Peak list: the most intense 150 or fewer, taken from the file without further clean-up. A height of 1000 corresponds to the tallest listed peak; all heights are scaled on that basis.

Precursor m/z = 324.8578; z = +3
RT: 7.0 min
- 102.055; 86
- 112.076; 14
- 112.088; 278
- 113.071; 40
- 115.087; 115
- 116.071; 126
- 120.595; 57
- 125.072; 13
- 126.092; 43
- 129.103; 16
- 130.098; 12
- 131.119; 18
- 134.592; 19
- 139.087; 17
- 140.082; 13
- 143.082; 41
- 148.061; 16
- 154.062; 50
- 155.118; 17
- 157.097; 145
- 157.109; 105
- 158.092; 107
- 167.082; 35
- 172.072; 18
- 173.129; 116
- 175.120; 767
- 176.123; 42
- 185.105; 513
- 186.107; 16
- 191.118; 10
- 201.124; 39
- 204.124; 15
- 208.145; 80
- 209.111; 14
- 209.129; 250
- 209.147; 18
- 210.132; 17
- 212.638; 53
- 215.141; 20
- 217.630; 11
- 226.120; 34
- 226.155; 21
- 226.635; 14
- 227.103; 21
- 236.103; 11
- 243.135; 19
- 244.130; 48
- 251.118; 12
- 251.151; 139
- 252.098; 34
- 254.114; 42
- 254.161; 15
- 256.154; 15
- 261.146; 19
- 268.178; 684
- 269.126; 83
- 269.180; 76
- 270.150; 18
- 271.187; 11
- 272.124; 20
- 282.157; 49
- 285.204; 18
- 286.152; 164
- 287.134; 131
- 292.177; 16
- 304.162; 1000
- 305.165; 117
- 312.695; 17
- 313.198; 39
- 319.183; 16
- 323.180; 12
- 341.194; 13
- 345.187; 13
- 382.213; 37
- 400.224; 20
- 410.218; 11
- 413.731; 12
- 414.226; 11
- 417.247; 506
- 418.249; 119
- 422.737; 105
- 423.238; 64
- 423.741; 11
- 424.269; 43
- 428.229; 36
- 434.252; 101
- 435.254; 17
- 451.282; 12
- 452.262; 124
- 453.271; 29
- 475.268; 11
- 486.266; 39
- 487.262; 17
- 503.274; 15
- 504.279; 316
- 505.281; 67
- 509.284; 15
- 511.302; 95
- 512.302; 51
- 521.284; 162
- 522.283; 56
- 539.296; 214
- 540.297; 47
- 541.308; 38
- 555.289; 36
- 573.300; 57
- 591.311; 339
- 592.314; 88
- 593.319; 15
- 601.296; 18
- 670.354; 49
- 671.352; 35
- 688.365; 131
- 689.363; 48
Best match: KRPSSLER
P(correct): 0.99
PTMs: none; Elemental formula: C40H73N15O13; Calculated mass: 971.5512 Da; Mass error: +0.4 ppm; Share of listed intensity explained: 70%; Bond coverage: 7 of 7; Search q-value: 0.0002; Protein: Filaggrin (FLG, P20930); Species: Homo sapiens; Neutral mass: 971.552 Da; Order not shown by the fragments: none
Explained peaks:
| m/z | ion |
|---|---|
| 175.120 | y_1 |
| 304.162 | y_2 |
| 417.247 | y_3 |
| 209.129 | y_3++ |
| 504.279 | y_4 |
| 591.311 | y_5 |
| 688.365 | y_6 |
| 422.737 | y_7++ |
| 285.204 | b_2 |
| 157.109 | y_1-H2O |
| 158.092 | y_1-NH3 |
| 286.152 | y_2-H2O |
| 287.134 | y_2-NH3 |
| 400.224 | y_3-NH3 |
| 486.266 | y_4-H2O |
| 244.130 | y_4-NH3++ |
| 573.300 | y_5-H2O |
| 670.354 | y_6-H2O |
| 413.731 | y_7-H2O++ |
| 414.226 | y_7-NH3++ |
| 268.178 | b_2-NH3 |
| 134.592 | b_2-NH3++ |
| 451.282 | b_4-H2O |
| 452.262 | b_4-NH3 |
| 226.635 | b_4-NH3++ |
| 539.296 | b_5-NH3 |
| 270.150 | b_5-NH3++ |
| 319.183 | parent-NH3+++ |
| 173.129 | internal SL-CO |
| 201.124 | internal SL |
| 215.141 | internal LE-CO |
| 243.135 | internal LE |
| 254.114 | internal PSS-H2O |
| 254.161 | internal RP |
| 272.124 | internal PSS |
| 341.194 | internal RPS |
| 428.229 | internal RPSS |
| 102.055 | immonium E |
| 112.088 | immonium R-NH3 |
| 176.123 | y_1 iso1 |
| 269.180 | b_2-NH3 iso1 |
| 305.165 | y_2 iso1 |
| 418.249 | y_3 iso1 |
| 423.238 | y_7++ iso1 |
| 423.741 | y_7++ iso2 |
| 505.281 | y_4 iso1 |
| 540.297 | b_5-NH3 iso1 |
| 592.314 | y_5 iso1 |
| 593.319 | y_5 iso2 |
| 671.352 | y_6-H2O iso1 |
| 689.363 | y_6 iso1 |

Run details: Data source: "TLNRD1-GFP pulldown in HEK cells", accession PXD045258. Organism(s): Homo sapiens. Sample details: strain: HEK293T; material: cell lysate; genotype: transient expression of GFP; treatment: GFP bait (control); medium: DMEM with 10% fetal bovine serum; extract: GFP-Trap pulldown. Protein cleavage by trypsin. Fragment spectra were generated by HCD and measured on Orbitrap Fusion Lumos.